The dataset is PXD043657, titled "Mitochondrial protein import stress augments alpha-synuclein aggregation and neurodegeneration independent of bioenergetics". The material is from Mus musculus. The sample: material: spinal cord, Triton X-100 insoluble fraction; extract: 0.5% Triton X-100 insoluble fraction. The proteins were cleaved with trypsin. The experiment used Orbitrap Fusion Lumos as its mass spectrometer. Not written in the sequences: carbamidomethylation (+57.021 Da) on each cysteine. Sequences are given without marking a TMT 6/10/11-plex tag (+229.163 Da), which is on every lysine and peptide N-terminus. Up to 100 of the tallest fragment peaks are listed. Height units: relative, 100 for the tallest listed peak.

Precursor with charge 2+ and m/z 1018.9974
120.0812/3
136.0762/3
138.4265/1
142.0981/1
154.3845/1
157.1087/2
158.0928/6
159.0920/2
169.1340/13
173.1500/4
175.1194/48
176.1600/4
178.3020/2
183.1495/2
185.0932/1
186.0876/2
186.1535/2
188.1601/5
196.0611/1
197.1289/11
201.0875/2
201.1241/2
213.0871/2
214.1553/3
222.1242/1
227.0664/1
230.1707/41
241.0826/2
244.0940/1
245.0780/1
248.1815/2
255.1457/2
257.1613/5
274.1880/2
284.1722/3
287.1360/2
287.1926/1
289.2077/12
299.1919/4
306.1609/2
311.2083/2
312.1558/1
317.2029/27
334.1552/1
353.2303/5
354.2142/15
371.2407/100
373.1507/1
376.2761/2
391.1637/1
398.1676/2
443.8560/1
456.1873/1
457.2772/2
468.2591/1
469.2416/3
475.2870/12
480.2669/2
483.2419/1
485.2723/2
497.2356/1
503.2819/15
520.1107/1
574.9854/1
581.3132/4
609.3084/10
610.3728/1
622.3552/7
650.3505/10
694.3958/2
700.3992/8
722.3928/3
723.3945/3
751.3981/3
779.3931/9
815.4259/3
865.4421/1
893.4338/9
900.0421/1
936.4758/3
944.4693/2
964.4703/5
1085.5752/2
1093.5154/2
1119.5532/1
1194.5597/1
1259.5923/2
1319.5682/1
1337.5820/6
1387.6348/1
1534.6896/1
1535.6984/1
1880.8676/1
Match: SWFENAEEDLTDPVR
Assignment confidence: secure
Modifications: only the fixed ones | Chemical formula: C87[13C]4H134N21[15N]O31 | Mass error: +5.5 ppm | Intensity explained: 81% | Cleavages seen: 12 of 14 | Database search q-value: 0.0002 | Protein: Spectrin alpha chain, non-erythrocytic 1 (Sptan1, P16546) | Position in protein: 2105-2119 | Species: Mus musculus | Observed mass: 2035.980 Da | Termini: one end was not made by the enzyme
Matched peaks:
  175.12 y(1)
  274.19 y(2)
  371.24 y(3)
  700.40 y(6)
  815.43 y(7)
  944.47 y(8)
  1387.63 y(12)
  1534.69 y(13)
  317.20 b(1)
  503.28 b(2)
  650.35 b(3)
  779.39 b(4)
  893.43 b(5)
  964.47 b(6)
  1093.52 b(7)
  1337.58 b(9)
  157.11 y(1)-H2O
  158.09 y(1)-NH3
  257.16 y(2)-NH3
  353.23 y(3)-H2O
  354.21 y(3)-NH3
  468.26 y(4)-H2O
  469.24 y(4)-NH3
  485.27 b(2)-H2O
  1319.57 b(9)-H2O
  289.21 a(1)
  475.29 a(2)
  622.36 a(3)
  751.40 a(4)
  865.44 a(5)
  936.48 a(6)
  169.13 int. PV-CO
  185.09 int. DP-CO
  186.09 int. NA
  197.13 int. PV
  201.09 int. AE
  213.09 int. DP
  227.07 int. ED-H2O
  244.09 int. EN
  245.08 int. ED
  306.16 int. WF-CO
  312.16 int. DPV
  334.16 int. WF
  373.15 int. FEN-H2O
  391.16 int. FEN
  120.08 immonium F
  159.09 immonium W
  230.17 intact tag
  1535.70 y(13) iso1